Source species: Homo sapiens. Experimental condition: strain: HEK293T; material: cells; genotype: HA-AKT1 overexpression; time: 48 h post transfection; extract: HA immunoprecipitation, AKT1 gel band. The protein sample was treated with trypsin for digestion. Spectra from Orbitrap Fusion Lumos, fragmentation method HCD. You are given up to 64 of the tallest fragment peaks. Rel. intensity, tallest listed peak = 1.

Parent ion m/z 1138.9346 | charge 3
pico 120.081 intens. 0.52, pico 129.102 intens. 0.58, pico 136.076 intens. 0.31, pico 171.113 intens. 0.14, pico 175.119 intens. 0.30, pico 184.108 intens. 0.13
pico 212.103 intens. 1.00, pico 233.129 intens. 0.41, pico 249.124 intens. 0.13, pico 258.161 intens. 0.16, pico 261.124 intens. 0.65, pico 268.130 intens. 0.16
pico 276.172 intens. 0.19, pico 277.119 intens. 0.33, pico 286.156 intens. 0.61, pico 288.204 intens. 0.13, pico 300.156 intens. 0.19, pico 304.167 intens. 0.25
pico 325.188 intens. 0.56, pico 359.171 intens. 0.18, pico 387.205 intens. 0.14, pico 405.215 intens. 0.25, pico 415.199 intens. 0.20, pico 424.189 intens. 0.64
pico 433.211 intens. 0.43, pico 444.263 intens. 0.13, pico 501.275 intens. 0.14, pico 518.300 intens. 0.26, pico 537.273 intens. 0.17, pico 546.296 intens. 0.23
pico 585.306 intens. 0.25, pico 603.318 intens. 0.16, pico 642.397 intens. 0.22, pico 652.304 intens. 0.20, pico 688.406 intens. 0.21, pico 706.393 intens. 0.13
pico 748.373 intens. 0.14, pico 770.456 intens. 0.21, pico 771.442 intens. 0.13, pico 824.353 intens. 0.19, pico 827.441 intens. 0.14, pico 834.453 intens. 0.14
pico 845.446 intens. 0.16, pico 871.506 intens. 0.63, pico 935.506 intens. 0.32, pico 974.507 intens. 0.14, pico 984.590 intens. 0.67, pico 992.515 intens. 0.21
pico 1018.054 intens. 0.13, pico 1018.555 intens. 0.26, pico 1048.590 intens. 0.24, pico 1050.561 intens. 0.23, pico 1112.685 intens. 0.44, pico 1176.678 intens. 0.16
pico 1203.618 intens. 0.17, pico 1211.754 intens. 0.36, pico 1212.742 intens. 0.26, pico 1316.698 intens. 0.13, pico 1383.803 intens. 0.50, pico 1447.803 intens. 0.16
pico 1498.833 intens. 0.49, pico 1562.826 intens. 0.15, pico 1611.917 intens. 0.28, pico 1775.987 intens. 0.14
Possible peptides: {"[Formyl]-KFELGLEFPNLPYYIDGDVKLTQSM[Oxidation]AIIR": "45%", "K[Formyl]FELGLEFPNLPYYIDGDVKLTQSM[Oxidation]AIIR": "30%"}
Same sequence; the site is what is uncertain.
Matched peaks (first sequence):
pico 120.081 intens. 0.52 "immonium F", pico 129.102 intens. 0.58 "a1", pico 136.076 intens. 0.31 "immonium Y", pico 171.113 intens. 0.14 "?", pico 175.119 intens. 0.30 "y1", pico 184.108 intens. 0.13 "?"
pico 212.103 intens. 1.00 "?", pico 233.129 intens. 0.41 "?", pico 249.124 intens. 0.13 "?", pico 258.161 intens. 0.16 "?", pico 261.124 intens. 0.65 "?", pico 268.130 intens. 0.16 "?"
pico 276.172 intens. 0.19 "a2", pico 277.119 intens. 0.33 "?", pico 286.156 intens. 0.61 "b2-H2O", pico 288.204 intens. 0.13 "y2", pico 300.156 intens. 0.19 "internal ELG", pico 304.167 intens. 0.25 "b2"
pico 325.188 intens. 0.56 "internal PNL", pico 359.171 intens. 0.18 "internal FPN", pico 387.205 intens. 0.14 "?", pico 405.215 intens. 0.25 "a3", pico 415.199 intens. 0.20 "b3-H2O", pico 424.189 intens. 0.64 "internal PYY"
pico 433.211 intens. 0.43 "b3", pico 444.263 intens. 0.13 "?", pico 501.275 intens. 0.14 "?", pico 518.300 intens. 0.26 "a4", pico 537.273 intens. 0.17 "internal LPYY", pico 546.296 intens. 0.23 "b4"
pico 585.306 intens. 0.25 "b5-H2O", pico 603.318 intens. 0.16 "b5", pico 642.397 intens. 0.22 "y6-CH4SO", pico 652.304 intens. 0.20 "internal PYYID", pico 688.406 intens. 0.21 "?", pico 706.393 intens. 0.13 "y6"
pico 748.373 intens. 0.14 "internal PNLPYY", pico 770.456 intens. 0.21 "y7-CH4SO", pico 771.442 intens. 0.13 "?", pico 824.353 intens. 0.19 "?", pico 827.441 intens. 0.14 "b7-H2O", pico 834.453 intens. 0.14 "y7"
pico 845.446 intens. 0.16 "b7", pico 871.506 intens. 0.63 "y8-CH4SO", pico 935.506 intens. 0.32 "y8", pico 974.507 intens. 0.14 "b8-H2O", pico 984.590 intens. 0.67 "y9-CH4SO", pico 992.515 intens. 0.21 "b8"
pico 1018.054 intens. 0.13 "?", pico 1018.555 intens. 0.26 "?", pico 1048.590 intens. 0.24 "y9", pico 1050.561 intens. 0.23 "?", pico 1112.685 intens. 0.44 "y10-CH4SO", pico 1176.678 intens. 0.16 "y10"
pico 1203.618 intens. 0.17 "b10", pico 1211.754 intens. 0.36 "y11-CH4SO", pico 1212.742 intens. 0.26 "?", pico 1316.698 intens. 0.13 "b11", pico 1383.803 intens. 0.50 "y13-CH4SO", pico 1447.803 intens. 0.16 "y13"
pico 1498.833 intens. 0.49 "y14-CH4SO", pico 1562.826 intens. 0.15 "y14", pico 1611.917 intens. 0.28 "y15-CH4SO", pico 1775.987 intens. 0.14 "?"